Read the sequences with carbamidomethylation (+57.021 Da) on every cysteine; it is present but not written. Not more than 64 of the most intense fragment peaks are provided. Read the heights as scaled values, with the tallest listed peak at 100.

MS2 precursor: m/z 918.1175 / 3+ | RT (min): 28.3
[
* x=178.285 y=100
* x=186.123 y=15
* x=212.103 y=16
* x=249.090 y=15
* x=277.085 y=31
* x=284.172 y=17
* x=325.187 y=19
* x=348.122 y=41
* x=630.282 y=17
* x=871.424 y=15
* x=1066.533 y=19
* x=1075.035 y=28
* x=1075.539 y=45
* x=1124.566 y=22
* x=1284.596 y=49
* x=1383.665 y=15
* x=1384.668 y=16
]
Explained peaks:
m/z 186.123: int(GK)
m/z 212.103: int(PN)
m/z 249.090: a2+
m/z 277.085: b2+
m/z 284.172: y2+
m/z 325.187: int(PNL)
m/z 348.122: b3+
m/z 630.282: y4+
m/z 871.424: y6+
m/z 1066.533: y18-NH3++
m/z 1075.035: y18++
m/z 1075.539: y18++ iso1
m/z 1124.566: y9+
m/z 1284.596: y10+
m/z 1383.665: y11+
m/z 1384.668: y11+ iso1
Suggested sequence: M(ox)EAAGKPTDKPNLVCGPVQICWHK (confidence 90%)
PTMs: oxidation on M1; Chemical formula: C119H190N34O35S3; Calculated monoisotopic mass: 2751.3295 Da; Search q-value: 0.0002; Precursor neutral mass: 2751.331 Da; Order not fixed by the main ion series: M1-E2, A4-K6, P7-L13, G16-V18, Q19-I20, C21-W22, H23-K24

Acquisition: Sampled organism(s): Escherichia coli. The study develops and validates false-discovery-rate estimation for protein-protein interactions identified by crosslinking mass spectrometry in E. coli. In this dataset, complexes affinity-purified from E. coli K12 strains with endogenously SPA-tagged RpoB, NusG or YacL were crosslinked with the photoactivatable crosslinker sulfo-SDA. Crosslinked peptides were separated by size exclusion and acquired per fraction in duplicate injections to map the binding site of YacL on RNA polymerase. Anti-FLAG pulldown with TEV elution; sulfo-SDA crosslinking (50-1000 µM) with UV stimulation at 365 nm; LysC/trypsin digestion; Superdex peptide SEC fractionation; nanoLC on 50 cm EASY-Spray C18; Orbitrap Fusion Lumos DDA with HCD; xiSEARCH. Recorded for this sample: run type: fraction series; strain: K12; material: affinity pull-down eluate from cell lysate; genotype: SPA-tagged nusG; treatment: anti-FLAG pull-down, bait NusG; extract: sulfo-SDA crosslinked tryptic peptides, peptide size exclusion fraction; fraction: SEC fraction 08. The peptides result from digestion with trypsin. These spectra were measured on Orbitrap Fusion Lumos.